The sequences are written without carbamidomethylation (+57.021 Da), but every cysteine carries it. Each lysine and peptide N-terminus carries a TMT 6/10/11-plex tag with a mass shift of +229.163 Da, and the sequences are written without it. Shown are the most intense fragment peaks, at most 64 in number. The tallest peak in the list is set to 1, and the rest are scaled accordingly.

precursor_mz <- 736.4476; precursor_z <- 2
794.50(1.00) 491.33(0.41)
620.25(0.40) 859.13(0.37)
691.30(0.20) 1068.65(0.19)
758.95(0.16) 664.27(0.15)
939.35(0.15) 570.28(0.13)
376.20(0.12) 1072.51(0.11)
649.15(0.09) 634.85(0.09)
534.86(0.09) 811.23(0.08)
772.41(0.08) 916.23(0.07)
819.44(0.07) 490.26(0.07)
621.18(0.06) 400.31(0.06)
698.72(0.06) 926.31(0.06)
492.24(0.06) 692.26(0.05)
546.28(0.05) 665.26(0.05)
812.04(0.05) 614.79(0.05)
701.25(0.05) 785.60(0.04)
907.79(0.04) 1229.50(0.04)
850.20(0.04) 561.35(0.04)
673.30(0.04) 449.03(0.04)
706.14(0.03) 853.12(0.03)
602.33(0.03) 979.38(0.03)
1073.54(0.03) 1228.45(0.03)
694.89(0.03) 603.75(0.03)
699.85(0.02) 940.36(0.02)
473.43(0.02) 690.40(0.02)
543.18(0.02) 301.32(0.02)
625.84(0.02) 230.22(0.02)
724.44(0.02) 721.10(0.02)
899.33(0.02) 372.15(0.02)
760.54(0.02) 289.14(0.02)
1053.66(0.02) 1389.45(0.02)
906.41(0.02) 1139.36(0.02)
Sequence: AVPLGGSDGLK
Match confidence: probable, 90%
Mods: only the fixed ones
Calculated monoisotopic mass: 1470.8812 Da
Mass error: -0.4 ppm
Intensity explained: 16%
Bonds covered: 5 of 10
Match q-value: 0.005
Protein's organism: Mus musculus
Order not fixed by the main ion series: A1-V2, P3-G6, G9-L10
Fragment matches: y1 (376.20) | y3 (546.28) | y9 (1072.51) | b2 (400.31) | b6 (724.44) | b7 (811.23) | b8 (926.31) | b5-18 (649.15) | a2 (372.15) | a10 (1068.65) | b7+i (812.04) | y9+i (1073.54)

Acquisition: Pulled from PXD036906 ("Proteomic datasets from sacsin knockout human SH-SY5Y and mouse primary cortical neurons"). Sample organism: Mus musculus. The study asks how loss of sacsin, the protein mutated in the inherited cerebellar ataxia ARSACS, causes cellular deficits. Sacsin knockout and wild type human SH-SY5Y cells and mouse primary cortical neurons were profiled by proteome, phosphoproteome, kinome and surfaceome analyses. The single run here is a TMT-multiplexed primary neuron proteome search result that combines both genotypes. Protease for the digest: trypsin. The data were collected using CID fragmentation. Fragment masses are of low resolution, good to about 0.5 m/z.